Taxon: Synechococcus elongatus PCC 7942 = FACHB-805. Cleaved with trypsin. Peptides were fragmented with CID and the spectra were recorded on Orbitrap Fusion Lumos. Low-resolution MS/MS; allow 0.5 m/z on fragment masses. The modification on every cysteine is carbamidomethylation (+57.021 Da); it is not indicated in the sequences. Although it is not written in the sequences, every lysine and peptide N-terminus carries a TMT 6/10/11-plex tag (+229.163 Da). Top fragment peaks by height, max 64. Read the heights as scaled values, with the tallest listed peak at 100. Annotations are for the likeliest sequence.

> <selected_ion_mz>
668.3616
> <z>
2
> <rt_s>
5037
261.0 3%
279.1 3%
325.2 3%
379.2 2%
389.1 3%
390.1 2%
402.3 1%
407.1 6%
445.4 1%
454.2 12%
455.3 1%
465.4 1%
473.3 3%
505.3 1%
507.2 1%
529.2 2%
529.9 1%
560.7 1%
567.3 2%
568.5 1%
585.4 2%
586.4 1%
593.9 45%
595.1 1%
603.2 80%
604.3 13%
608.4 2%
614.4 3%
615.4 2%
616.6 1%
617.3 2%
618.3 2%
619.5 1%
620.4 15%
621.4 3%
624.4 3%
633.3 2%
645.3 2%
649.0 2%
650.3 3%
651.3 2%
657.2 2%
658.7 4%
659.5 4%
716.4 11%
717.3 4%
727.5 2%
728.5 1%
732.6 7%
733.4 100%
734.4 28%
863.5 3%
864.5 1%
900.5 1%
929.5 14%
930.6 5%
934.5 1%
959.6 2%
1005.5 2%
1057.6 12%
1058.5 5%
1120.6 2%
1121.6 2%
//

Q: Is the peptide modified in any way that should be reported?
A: No modifications to list.

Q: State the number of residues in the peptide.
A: Peptide length = 10 residues.

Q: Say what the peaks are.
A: y2-18 261.0, y2 279.1, y3-18 389.1, y3 407.1, b3 473.3, y5 603.2, y5 isotope 604.3, b4 620.4, b4 isotope 621.4, prec-18^2+ 659.5, y6 716.4, y6 isotope 717.3, b5 733.4, b5 isotope 734.4, y7 863.5, y7 isotope 864.5, b7 929.5, b7 isotope 930.6, b8 1057.6, b8 isotope 1058.5

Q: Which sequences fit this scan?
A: TAAFLPVQEM
Reliability: very high, 99%